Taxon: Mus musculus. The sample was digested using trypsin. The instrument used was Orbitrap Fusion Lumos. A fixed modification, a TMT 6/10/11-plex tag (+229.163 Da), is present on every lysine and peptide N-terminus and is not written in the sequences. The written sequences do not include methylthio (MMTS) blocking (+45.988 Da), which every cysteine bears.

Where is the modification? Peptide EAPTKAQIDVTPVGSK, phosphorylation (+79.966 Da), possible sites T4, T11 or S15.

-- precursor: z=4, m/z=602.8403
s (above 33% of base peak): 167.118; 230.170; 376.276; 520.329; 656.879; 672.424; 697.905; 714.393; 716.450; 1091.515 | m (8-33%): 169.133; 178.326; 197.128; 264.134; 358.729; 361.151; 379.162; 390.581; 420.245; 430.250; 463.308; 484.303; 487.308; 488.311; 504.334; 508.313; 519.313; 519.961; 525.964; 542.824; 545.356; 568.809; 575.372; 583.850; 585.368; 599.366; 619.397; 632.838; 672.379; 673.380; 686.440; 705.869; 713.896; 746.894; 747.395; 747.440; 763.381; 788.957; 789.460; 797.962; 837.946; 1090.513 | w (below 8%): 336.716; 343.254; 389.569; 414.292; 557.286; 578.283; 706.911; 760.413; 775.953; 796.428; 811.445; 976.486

The site is T4: EAPT[+79.9663]KAQIDVTPVGSK. b6^2 at 568.809, b7^2 at 632.838 and b9^2 at 746.894 can be matched with the modification on T4, but not with it on T11. ion(s): y5^2 at 358.729, y3 at 520.329 and y5 at 716.450 | fits: T4 | does not fit: S15.

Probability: 0.99
Peaks accounted for: 520.33 is y3, 376.28 is y1, 716.45 is y5, 697.91 is b9-H3PO4^2, 230.17 is tag ion, 358.73 is y5^2, 619.40 is y4, 747.40 is b9^2 13C, 746.89 is b9^2, 583.85 is b7-H3PO4^2, 632.84 is b7^2, 484.30 is b5-H3PO4^2, 837.95 is b11-H2O^2, 463.31 is y2, 797.96 is b11-H3PO4^2, 430.25 is b2, 747.44 is b10-H3PO4^2, 568.81 is b6^2, 796.43 is b10^2